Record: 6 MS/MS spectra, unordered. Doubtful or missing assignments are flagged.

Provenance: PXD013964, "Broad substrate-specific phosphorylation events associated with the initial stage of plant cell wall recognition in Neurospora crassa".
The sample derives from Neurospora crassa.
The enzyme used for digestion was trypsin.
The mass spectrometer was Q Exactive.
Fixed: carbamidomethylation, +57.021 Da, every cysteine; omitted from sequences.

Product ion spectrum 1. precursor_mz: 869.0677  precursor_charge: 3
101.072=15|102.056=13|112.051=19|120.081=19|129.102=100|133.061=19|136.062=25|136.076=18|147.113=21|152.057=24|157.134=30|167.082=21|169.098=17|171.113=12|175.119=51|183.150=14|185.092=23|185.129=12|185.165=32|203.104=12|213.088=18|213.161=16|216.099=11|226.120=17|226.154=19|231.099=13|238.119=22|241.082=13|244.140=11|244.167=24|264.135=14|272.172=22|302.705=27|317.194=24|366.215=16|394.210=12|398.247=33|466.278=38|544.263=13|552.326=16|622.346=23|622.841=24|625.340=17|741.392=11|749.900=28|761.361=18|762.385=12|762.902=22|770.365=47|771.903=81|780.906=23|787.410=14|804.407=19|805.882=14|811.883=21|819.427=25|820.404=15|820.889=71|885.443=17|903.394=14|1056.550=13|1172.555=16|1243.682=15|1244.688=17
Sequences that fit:
1) KAESPLSDAAASPKPT(ph)APGPSS(ph)PGPK (15%)
2) KAESPLSDAAAS(ph)PKPTAPGPSS(ph)PGPK (10%)
3) KAES(ph)PLSDAAASPKPTAPGPSS(ph)PGPK (10%)
Fragment ions, assuming the first: 147.113 y1 +K, 244.167 y2 +P, 398.247 y4 +PG, 903.394 y9, 129.102 y1-18, 226.154 y2-18, 102.056 Imm-E

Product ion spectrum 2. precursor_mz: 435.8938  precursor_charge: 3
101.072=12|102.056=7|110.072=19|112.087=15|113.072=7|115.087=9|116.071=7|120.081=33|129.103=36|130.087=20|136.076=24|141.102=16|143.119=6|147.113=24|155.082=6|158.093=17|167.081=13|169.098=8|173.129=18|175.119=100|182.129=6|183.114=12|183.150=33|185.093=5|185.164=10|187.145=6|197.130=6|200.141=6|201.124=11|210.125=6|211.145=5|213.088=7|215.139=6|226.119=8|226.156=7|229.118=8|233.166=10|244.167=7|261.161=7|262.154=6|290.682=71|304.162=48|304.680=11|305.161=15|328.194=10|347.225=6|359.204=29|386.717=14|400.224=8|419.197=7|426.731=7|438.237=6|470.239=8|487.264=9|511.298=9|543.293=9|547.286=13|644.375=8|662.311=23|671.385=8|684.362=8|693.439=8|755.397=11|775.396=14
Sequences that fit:
1) RATLS(ph)PLQPSR (95%)
Mass error: -0.5 ppm | Bonds covered: 4 of 10
Fragment ions: 175.119 y1 +R, 262.154 y2 +S, 359.204 y3 +P, 487.264 y4 +Q, 158.093 y1-17, 470.239 y4-17, 511.298 b5-98, 304.680 b6-98^2, 101.072 Imm-Q, 112.087 Imm-R-17

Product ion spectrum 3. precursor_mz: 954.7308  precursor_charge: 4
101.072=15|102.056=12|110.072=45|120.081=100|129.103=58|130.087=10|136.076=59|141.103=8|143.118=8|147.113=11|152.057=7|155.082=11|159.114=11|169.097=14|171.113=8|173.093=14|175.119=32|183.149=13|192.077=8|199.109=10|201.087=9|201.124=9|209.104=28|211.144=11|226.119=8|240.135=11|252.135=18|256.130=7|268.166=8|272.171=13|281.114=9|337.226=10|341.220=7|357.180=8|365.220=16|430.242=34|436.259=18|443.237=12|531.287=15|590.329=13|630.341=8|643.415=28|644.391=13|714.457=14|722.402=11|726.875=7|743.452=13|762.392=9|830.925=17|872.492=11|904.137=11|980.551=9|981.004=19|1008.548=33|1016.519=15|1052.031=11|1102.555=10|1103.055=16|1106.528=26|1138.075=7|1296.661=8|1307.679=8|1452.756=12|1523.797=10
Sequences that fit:
1) TSVS(ph)PTRSPLPPGLAATAAGGSVHAGVESAHEVLTPGTR (55%)
2) TSVSPTRS(ph)PLPPGLAATAAGGSVHAGVESAHEVLTPGTR (15%)
3) TS(ph)VSPTRSPLPPGLAATAAGGSVHAGVESAHEVLTPGTR (10%)
Fragment ions, assuming the first: 175.119 y1 +R, 430.242 y4 +PGT, 531.287 y5 +T, 743.452 y7 +VL, 872.492 y8 +E, 1296.661 y12, 1452.756 y14 +GV, 726.875 y14^2, 1523.797 y15 +A, 762.392 y15^2, 830.925 y16^2 +H, 981.004 y20^2, 1016.519 y21^2 +A, 1052.031 y22^2 +A, 1102.555 y23^2 +T, 1138.075 y24^2 +A, 904.137 y29^3, 1106.528 b10, 357.180 b4-98, 1008.548 b10-98, 630.341 b13-98^2, 722.402 b15-98^2, 252.135 int. PPG, 256.130 int. TPG, 268.166 int. PGL, 365.220 int. LPPG, 436.259 int. PPGLA, 102.056 Imm-E, 110.072 Imm-H, 1103.055 y23^2 isotope

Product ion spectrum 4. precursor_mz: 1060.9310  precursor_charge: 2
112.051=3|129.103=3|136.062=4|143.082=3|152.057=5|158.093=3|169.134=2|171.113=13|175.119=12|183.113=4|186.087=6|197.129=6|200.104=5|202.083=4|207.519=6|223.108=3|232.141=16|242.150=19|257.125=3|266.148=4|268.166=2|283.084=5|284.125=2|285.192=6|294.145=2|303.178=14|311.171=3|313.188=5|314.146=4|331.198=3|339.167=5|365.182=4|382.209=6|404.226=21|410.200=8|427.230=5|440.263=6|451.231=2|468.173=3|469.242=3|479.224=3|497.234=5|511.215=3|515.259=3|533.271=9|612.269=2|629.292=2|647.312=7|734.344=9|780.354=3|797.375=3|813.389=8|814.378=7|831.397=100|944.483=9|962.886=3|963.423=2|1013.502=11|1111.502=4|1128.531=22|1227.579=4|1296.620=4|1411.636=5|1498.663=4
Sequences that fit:
1) LGAANSDS(ph)VDS(ph)LPSNETAGR (95%)
Mass error: +0.7 ppm | Bonds covered: 14 of 19
Fragment ions: 175.119 y1 +R, 232.141 y2 +G, 303.178 y3 +A, 404.226 y4 +T, 533.271 y5 +E, 647.312 y6 +N, 734.344 y7 +S, 831.397 y8 +P, 944.483 y9 +L, 171.113 b2 +LG, 242.150 b3 +A, 313.188 b4 +A, 427.230 b5 +N, 629.292 b7 +SD, 158.093 y1-17, 515.259 y5-18, 813.389 y8-18, 814.378 y8-17, 1013.502 y10-98, 1128.531 y11-98, 410.200 b5-17, 497.234 b6-17, 612.269 b7-17, 797.375 b9-98, 285.192 a4, 143.082 int. AA, 186.087 int. AN, 200.104 int. GAA, 202.083 int. NS, 257.125 int. AAN, 314.146 int. GAAN

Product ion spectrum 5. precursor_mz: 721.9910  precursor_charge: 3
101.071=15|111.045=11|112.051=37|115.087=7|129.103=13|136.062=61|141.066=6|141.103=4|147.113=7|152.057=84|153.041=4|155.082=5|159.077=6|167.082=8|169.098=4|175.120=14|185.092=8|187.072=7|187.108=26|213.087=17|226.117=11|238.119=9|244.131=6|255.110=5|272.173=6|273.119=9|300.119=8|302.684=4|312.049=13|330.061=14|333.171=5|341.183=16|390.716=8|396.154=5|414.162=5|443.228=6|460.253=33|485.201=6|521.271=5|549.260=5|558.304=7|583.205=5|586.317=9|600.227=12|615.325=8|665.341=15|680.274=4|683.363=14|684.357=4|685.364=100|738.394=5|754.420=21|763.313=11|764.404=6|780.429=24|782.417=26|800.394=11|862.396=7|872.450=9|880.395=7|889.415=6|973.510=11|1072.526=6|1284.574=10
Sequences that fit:
1) S(ph)RPSTATVPDSNADPQPSTR (35%)
2) SRPS(ph)TATVPDSNADPQPSTR (35%)
3) SRPST(ph)ATVPDSNADPQPSTR (15%)
Fragment ions, assuming the first: 175.120 y1 +R, 460.253 y4 +PST, 685.364 y6 +PQ, 800.394 y7 +D, 1284.574 y12, 680.274 b6, 880.395 b8 +TV, 443.228 y4-17, 763.313 b7-18, 782.417 b8-98, 862.396 b8-18, 255.110 int. SNA-18, 273.119 int. SNA, 300.119 int. PDS, 414.162 int. PDSN, 485.201 int. PDSNA, 600.227 int. PDSNAD, 101.071 Imm-Q

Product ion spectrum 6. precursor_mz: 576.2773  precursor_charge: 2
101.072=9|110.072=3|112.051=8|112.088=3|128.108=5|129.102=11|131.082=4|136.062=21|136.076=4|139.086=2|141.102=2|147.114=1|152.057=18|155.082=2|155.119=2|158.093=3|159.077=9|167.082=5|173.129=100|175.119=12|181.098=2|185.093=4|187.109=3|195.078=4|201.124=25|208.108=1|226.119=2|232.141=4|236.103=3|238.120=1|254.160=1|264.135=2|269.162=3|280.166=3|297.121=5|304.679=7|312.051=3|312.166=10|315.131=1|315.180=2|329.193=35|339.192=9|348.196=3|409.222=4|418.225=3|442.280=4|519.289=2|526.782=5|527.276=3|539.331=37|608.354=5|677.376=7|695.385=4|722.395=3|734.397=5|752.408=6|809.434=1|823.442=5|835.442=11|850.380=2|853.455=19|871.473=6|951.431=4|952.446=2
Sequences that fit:
1) TVTGSS(ph)PLPGR (98%)
Mass error: +1.5 ppm | Bonds covered: 7 of 10
Fragment ions: 175.119 y1 +R, 232.141 y2 +G, 329.193 y3 +P, 442.280 y4 +L, 539.331 y5 +P, 850.380 y8 +GSS(ph), 951.431 y9 +T, 201.124 b2 +TV, 158.093 y1-17, 312.166 y3-17, 608.354 y6-98, 304.679 y6-98^2, 695.385 y7-98, 348.196 y7-98^2, 752.408 y8-98, 853.455 y9-98, 173.129 a2, 131.082 int. TG-28, 155.082 int. PG, 159.077 int. TG, 112.088 Imm-R-17